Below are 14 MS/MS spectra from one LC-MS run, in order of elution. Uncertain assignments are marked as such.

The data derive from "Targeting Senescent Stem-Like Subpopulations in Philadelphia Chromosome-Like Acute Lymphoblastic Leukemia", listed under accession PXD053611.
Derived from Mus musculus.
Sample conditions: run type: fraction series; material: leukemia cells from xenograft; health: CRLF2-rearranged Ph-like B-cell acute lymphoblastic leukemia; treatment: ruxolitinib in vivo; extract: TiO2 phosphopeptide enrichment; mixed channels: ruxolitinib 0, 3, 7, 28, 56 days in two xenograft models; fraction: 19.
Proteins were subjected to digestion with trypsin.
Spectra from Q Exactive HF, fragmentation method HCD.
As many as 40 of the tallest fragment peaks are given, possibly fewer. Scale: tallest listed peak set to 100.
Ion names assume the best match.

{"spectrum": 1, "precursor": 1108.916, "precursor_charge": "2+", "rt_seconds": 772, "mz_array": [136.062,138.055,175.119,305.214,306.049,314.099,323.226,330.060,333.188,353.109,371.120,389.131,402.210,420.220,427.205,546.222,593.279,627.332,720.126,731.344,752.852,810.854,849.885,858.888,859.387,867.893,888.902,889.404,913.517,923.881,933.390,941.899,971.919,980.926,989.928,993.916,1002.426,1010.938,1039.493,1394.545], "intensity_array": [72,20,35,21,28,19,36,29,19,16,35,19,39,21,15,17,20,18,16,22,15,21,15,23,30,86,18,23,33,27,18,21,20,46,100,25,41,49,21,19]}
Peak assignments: 175.119 is y1, 314.099 is b3-H2O, 333.188 is y3, 371.120 is b4-H2O, 389.131 is b4, 402.210 is y4-H3PO4, 1394.545 is b12
Candidate: [Acetyl]-SDSGEQNYGERES[Phospho]RS[Phospho]ASR 25% / [Acetyl]-S[Phospho]DSGEQNYGERES[Phospho]RSASR 10% / [Acetyl]-SDSGEQNY[Phospho]GERES[Phospho]RSASR 10% / [Acetyl]-S[Phospho]DSGEQNYGERESRS[Phospho]ASR 10% / something unlisted 45%

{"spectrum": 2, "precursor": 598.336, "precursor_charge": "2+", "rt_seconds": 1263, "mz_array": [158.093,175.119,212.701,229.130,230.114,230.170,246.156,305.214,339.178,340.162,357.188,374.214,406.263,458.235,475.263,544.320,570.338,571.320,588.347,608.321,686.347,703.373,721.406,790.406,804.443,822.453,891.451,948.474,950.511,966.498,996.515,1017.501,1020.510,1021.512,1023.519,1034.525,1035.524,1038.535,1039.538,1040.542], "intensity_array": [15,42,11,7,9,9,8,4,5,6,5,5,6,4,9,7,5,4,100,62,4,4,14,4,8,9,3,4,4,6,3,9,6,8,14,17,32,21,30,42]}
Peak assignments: 158.093 is y1-NH3, 175.119 is y1, 229.130 is y2-NH3, 230.114 is internal-TQ, 246.156 is y2, 305.214 is whole tag, 357.188 is y3-NH3, 374.214 is y3, 406.263 is b1, 458.235 is y4-NH3, 475.263 is y4, 570.338 is y5-H2O, 571.320 is y5-NH3, 588.347 is y5, 608.321 is b3, 686.347 is y6-NH3, 703.373 is y6, 721.406 is b4, 790.406 is y7, 804.443 is b5-H2O, 822.453 is b5, 950.511 is b6
Candidate: [TMTpro]-TSDITQAR 99%
PTMs: a TMTpro tag on the N-terminus
Matched intensity: 59%
Species: Mus musculus
Order not shown by the fragments: none

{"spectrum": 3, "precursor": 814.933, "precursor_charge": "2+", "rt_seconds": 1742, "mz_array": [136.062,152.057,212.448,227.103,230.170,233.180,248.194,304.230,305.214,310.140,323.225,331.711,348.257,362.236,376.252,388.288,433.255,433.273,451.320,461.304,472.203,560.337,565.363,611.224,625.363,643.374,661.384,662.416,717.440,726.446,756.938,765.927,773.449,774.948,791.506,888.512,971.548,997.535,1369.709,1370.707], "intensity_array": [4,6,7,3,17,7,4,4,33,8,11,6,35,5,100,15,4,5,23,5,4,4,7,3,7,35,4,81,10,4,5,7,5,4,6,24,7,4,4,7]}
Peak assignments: 227.103 is internal-PE, 305.214 is whole tag, 348.257 is a1, 376.252 is b1, 451.320 is y1, 560.337 is b3, 565.363 is y2, 643.374 is b4-H3PO4, 662.416 is y3, 773.449 is y4-H2O, 888.512 is y5, 971.548 is y6-H3PO4
Candidate: [TMTpro]-APST[Phospho]PEPNK[TMTpro] 98%
PTMs: a TMTpro tag on the N-terminus, phosphorylation on T4 and a TMTpro tag on K9
Matched intensity: 67%
Order not shown by the fragments: P2-S3, P5-E6

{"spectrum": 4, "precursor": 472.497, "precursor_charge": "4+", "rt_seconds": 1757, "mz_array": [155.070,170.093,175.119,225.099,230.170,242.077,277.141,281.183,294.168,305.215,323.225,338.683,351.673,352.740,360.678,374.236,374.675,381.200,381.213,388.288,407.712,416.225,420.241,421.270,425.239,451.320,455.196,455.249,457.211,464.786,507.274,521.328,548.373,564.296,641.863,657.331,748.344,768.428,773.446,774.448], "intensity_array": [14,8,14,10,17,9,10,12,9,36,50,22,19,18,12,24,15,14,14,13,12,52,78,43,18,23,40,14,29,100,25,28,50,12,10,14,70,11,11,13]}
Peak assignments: 225.099 is internal-SH, 281.183 is y4+++, 294.168 is internal-HR, 305.215 is whole tag, 352.740 is y3++, 381.200 is internal-SHR, 420.241 is b1, 421.270 is y4++, 451.320 is y1, 464.786 is y5++, 507.274 is b2, 521.328 is y6++, 548.373 is y2, 564.296 is b3, 641.863 is y9-H3PO4++, 748.344 is b5-H3PO4
Candidate: [TMTpro]-DSGS[Phospho]DLSHRPK[TMTpro] 99%
PTMs: a TMTpro tag on the N-terminus, phosphorylation on S4 and a TMTpro tag on K11
Matched intensity: 54%
Species: Mus musculus
Order not shown by the fragments: S4-D5

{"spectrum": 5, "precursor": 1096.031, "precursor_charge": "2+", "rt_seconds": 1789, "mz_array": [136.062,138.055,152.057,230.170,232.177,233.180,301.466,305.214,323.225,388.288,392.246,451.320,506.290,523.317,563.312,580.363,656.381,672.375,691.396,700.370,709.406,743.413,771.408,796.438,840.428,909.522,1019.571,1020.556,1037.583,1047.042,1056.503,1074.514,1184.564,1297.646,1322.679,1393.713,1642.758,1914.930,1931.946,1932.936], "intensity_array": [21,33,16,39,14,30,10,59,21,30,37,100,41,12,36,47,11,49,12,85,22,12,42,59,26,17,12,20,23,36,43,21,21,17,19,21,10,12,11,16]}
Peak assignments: 305.214 is whole tag, 392.246 is b1, 451.320 is y1, 506.290 is b2, 563.312 is b3, 580.363 is y2, 672.375 is a4, 691.396 is y3-H2O, 700.370 is b4, 709.406 is y3, 796.438 is y4, 909.522 is y5, 1019.571 is y6-H2O, 1020.556 is y6-NH3, 1037.583 is y6, 1047.042 is p-H3PO4++, 1056.503 is b8-H3PO4, 1184.564 is b9-H3PO4, 1297.646 is b10-H3PO4, 1393.713 is y10-H3PO4, 1642.758 is b13-H3PO4
Candidate: [TMTpro]-SNGHTS[Phospho]ADQLSEEK[TMTpro] 65% / [TMTpro]-SNGHT[Phospho]SADQLSEEK[TMTpro] 30%
Species: Mus musculus

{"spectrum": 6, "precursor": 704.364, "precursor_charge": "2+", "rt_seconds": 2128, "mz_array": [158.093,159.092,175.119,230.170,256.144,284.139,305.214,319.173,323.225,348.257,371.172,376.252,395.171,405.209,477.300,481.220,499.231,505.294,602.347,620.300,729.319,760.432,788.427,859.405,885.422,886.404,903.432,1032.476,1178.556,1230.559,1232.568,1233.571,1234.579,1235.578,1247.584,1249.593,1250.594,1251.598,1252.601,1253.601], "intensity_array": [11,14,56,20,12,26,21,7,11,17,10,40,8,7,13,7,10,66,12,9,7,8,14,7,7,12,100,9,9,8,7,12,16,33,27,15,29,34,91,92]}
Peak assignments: 158.093 is y1-NH3, 159.092 is imm W, 175.119 is y1, 256.144 is internal-PW-CO, 284.139 is internal-PW, 305.214 is whole tag, 348.257 is a1, 371.172 is internal-PWS, 376.252 is b1, 405.209 is y3, 477.300 is a2, 499.231 is internal-PWSQ, 505.294 is b2, 602.347 is b3, 620.300 is y5, 729.319 is internal-PWSQTE, 760.432 is a4, 788.427 is b4, 885.422 is y7-H2O, 886.404 is y7-NH3, 903.432 is y7, 1032.476 is y8
Candidate: [TMTpro]-AEPWSQTER 99%
PTMs: a TMTpro tag on the N-terminus
Matched intensity: 53%
Species: Mus musculus
Order not shown by the fragments: S5-Q6, T7-E8

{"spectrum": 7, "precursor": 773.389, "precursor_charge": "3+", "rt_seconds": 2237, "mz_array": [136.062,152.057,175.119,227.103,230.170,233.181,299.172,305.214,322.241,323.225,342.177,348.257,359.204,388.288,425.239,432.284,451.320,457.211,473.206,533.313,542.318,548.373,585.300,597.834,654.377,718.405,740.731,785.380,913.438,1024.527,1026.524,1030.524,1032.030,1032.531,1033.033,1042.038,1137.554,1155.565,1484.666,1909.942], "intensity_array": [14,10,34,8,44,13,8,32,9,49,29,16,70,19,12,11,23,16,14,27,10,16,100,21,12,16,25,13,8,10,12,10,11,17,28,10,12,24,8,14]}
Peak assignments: 175.119 is y1, 227.103 is internal-EP, 305.214 is whole tag, 342.177 is y3-NH3, 359.204 is y3, 432.284 is b3-H3PO4++, 533.313 is b5-H3PO4++, 585.300 is y5, 597.834 is b6-H3PO4++, 654.377 is b7-H3PO4++, 718.405 is b8-H3PO4++, 740.731 is p-H3PO4+++, 785.380 is y7, 913.438 is y8, 1026.524 is y9, 1137.554 is y10-H2O, 1155.565 is y10
Candidate: [TMTpro]-K[TMTpro]GS[Phospho]SDELQAEPEPSR 95%
PTMs: a TMTpro tag on the N-terminus, a TMTpro tag on K1 and phosphorylation on S3
Matched intensity: 54%
Species: Mus musculus
Order not shown by the fragments: K1-D5, A9-E10, P11-E12, P13-S14

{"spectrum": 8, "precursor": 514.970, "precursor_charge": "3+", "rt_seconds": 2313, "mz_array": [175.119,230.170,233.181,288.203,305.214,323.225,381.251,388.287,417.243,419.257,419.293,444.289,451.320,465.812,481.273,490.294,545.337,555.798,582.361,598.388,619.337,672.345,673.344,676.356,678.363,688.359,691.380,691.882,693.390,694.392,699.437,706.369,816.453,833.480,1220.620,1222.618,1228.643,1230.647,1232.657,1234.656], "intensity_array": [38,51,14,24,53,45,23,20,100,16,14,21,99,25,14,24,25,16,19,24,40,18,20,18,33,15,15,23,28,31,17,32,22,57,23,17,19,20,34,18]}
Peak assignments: 305.214 is whole tag, 417.243 is b5++, 451.320 is y1, 481.273 is b6++, 545.337 is b2-NH3, 582.361 is y2, 693.390 is y3-NH3, 816.453 is b5-NH3, 833.480 is b5
Candidate: [TMTpro]-RTVGDQMK[TMTpro] 90%
PTMs: a TMTpro tag on the N-terminus and a TMTpro tag on K8
Matched intensity: 36%
Species: Mus musculus
Order not shown by the fragments: R1-D5

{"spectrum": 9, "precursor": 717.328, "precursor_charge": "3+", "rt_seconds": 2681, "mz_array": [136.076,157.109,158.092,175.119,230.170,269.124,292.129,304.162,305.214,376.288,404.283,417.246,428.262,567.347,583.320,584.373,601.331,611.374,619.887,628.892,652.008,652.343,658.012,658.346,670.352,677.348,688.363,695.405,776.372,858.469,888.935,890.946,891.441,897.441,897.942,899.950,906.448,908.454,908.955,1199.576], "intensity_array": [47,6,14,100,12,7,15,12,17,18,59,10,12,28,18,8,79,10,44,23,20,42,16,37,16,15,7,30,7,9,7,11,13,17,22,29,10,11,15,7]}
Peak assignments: 136.076 is imm Y, 157.109 is y1-H2O, 158.092 is y1-NH3, 175.119 is y1, 292.129 is internal-YQ, 304.162 is y2, 305.214 is whole tag, 376.288 is a1, 404.283 is b1, 417.246 is y3, 567.347 is b2, 583.320 is y5-H2O, 601.331 is y5, 670.352 is y6-H3PO4, 695.405 is b3, 858.469 is b4
Candidate: [TMTpro]-VYQYS[Phospho]NSRS[Phospho]PSLER 50% / [TMTpro]-VYQYSNS[Phospho]RS[Phospho]PSLER 30% / [TMTpro]-VYQYS[Phospho]NS[Phospho]RSPSLER 10%
Species: Mus musculus

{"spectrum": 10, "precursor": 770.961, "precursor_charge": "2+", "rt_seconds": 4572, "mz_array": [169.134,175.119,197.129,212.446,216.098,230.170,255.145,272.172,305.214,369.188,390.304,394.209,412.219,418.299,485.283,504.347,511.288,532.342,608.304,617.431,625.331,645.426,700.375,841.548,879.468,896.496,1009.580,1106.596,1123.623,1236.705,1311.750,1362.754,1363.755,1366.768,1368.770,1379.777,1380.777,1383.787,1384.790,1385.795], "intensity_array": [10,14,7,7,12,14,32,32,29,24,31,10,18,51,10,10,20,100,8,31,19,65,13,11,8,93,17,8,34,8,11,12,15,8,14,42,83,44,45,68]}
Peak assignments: 169.134 is internal-PV-CO, 175.119 is y1, 197.129 is internal-PV, 216.098 is internal-SQ, 255.145 is y2-NH3, 272.172 is y2, 305.214 is whole tag, 369.188 is y3-NH3, 390.304 is a1, 412.219 is internal-PVSQ, 418.299 is b1, 485.283 is y4, 504.347 is a2, 511.288 is internal-PVSQV, 532.342 is b2, 617.431 is a3, 625.331 is internal-PVSQVN, 645.426 is b3, 700.375 is y6, 841.548 is b5, 879.468 is y8-NH3, 896.496 is y8, 1009.580 is y9, 1106.596 is y10-NH3, 1123.623 is y10
Candidate: [TMTpro]-LNIPVSQVNPR 99%
PTMs: a TMTpro tag on the N-terminus
Matched intensity: 64%
Order not shown by the fragments: P4-V5, S6-Q7, V8-N9

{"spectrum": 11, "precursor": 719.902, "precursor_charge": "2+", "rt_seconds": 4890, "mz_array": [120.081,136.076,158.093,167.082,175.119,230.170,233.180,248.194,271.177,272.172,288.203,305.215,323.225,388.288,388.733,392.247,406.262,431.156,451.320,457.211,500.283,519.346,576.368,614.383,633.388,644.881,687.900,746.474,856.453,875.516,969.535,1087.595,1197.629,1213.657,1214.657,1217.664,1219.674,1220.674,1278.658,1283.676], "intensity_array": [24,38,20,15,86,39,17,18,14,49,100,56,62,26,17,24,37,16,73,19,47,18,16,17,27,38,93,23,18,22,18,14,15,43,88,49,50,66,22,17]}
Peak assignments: 158.093 is y1-NH3, 175.119 is y1, 271.177 is y2-NH3, 288.203 is y2, 305.215 is whole tag, 406.262 is b1, 500.283 is y4-CH4SO, 519.346 is b2, 576.368 is b3, 633.388 is b4, 687.900 is p-CH4SO++, 746.474 is b5, 856.453 is y8-CH4SO, 875.516 is b6, 969.535 is y9-CH4SO, 1087.595 is b8-CH4SO
Candidate: [TMTpro]-TLGGLEM[Oxidation]ELR 95%
PTMs: a TMTpro tag on the N-terminus and oxidation on M7
Matched intensity: 42%
Species: Mus musculus
Order not shown by the fragments: M7-E8

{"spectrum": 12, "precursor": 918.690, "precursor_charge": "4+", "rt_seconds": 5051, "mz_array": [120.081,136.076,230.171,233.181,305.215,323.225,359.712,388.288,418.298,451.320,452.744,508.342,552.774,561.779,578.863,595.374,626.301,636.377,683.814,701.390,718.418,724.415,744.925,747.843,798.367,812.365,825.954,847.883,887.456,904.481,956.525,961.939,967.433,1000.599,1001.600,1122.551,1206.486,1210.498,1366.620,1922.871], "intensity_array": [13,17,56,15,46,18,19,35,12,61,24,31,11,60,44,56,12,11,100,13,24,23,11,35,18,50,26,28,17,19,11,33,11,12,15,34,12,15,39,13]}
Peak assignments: no ion series assigned
Candidate: not identified

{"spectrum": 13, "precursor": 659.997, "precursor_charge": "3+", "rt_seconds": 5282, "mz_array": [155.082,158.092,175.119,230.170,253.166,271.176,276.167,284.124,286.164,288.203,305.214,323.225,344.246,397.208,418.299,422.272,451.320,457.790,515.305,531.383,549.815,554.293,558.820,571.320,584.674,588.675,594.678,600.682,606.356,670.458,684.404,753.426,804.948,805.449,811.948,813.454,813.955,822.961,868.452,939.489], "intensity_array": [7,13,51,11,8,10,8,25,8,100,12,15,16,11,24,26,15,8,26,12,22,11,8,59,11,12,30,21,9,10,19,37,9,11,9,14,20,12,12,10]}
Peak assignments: 155.082 is internal-PG, 158.092 is y1-NH3, 175.119 is y1, 271.176 is y2-NH3, 284.124 is internal-PGE, 286.164 is y5++, 288.203 is y2, 305.214 is whole tag, 344.246 is b3++, 397.208 is internal-LPGE, 418.299 is b1, 422.272 is b5-H3PO4++, 457.790 is b6-H3PO4++, 515.305 is b7-H3PO4++, 531.383 is b2, 554.293 is y5-NH3, 571.320 is y5, 670.458 is b3-NH3, 684.404 is y6, 753.426 is y7-H3PO4, 868.452 is y8-H3PO4, 939.489 is y9-H3PO4
Candidate: [TMTpro]-LLRSS[Phospho]ADS[Phospho]LPGELR 65% / [TMTpro]-LLRS[Phospho]SADS[Phospho]LPGELR 35%
Species: Mus musculus

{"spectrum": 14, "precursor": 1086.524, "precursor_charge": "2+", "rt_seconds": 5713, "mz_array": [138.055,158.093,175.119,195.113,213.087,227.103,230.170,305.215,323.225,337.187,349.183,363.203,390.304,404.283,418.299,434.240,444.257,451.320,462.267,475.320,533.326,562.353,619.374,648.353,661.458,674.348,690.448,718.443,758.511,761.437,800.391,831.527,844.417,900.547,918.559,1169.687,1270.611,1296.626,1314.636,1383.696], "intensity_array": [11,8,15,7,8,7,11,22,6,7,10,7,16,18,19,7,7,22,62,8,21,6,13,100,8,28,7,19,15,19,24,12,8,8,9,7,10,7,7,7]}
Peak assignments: 158.093 is y1-NH3, 175.119 is y1, 213.087 is internal-PD, 305.215 is whole tag, 349.183 is y3, 390.304 is a1, 418.299 is b1, 444.257 is y4-H2O, 462.267 is y4, 533.326 is b2, 648.353 is b3, 674.348 is y6, 761.437 is b4, 844.417 is y8-H3PO4
Candidate: [TMTpro]-IDDIPGLSDTS[Phospho]PDLSSR 85% / [TMTpro]-IDDIPGLSDT[Phospho]SPDLSSR 10%
PTMs: a TMTpro tag on the N-terminus and phosphorylation on S11
Matched intensity: 56%
Order not shown by the fragments: P5-S11, P12-D13